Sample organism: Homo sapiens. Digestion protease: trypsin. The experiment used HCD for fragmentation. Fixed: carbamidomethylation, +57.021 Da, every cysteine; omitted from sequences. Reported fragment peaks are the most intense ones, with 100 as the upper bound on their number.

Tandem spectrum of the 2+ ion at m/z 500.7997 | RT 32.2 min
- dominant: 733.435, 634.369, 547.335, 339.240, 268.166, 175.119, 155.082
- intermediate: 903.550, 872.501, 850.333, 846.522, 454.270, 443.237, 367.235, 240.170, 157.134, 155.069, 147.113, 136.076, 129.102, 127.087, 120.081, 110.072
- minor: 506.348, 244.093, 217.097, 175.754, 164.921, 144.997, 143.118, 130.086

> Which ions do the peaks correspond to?
y(1) (175.119), y(4) (547.335), y(5) (634.369), y(6) (733.435), y(7) (846.522), y(8) (903.550), b(2) (155.082), b(3) (268.166), b(4) (367.235), b(5) (454.270), a(2) (127.087), a(3) (240.170), a(4) (339.240), immonium F (120.081)

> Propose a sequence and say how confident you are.
PGIVSPFKR, probability 0.99